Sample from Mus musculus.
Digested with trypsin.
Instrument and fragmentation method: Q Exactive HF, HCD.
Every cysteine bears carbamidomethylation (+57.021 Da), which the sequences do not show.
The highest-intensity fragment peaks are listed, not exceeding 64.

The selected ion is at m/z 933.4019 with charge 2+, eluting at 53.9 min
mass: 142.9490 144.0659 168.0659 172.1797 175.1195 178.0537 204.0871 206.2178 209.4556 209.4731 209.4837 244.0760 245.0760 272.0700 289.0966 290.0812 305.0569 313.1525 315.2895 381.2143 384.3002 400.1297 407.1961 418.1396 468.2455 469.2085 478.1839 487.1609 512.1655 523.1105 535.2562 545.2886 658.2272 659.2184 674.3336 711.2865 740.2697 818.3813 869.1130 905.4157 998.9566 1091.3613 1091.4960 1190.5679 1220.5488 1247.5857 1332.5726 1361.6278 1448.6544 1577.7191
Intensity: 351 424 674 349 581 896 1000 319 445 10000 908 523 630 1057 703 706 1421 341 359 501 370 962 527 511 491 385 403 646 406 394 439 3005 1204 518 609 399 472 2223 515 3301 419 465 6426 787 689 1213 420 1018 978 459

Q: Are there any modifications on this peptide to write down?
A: Nope.

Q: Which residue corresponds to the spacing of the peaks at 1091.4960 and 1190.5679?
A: Measured gap 99.0719 versus residue mass 99.0684: a match to valine (V).

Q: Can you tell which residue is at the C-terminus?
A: Arginine, i.e. R.

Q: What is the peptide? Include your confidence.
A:
1. ECQSNGVWSGSEPICR | 0.99

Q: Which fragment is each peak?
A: 175.1195 y1+ | 545.2886 y4+ | 674.3336 y5+ | 818.3813 y7+ | 905.4157 y8+ | 1091.4960 y9+ | 1190.5679 y10+ | 1247.5857 y11+ | 1361.6278 y12+ | 1448.6544 y13+ | 290.0812 b2+ | 418.1396 b3+ | 272.0700 b2-H2O+ | 400.1297 b3-H2O+ | 487.1609 b4-H2O+ | 658.2272 b6-H2O+ | 289.0966 internal-CQ

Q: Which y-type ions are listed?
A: y1, y4, y5, y7, y8, y9, y10, y11, y12 and y13.

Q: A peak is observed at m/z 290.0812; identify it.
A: m/z 290.0812 represents b2+, namely the first 2 residues (EC), charge 1+.

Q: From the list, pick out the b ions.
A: b2 and b3.

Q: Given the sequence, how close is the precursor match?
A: A theoretical m/z of 933.3989 puts the error at +3.2 ppm.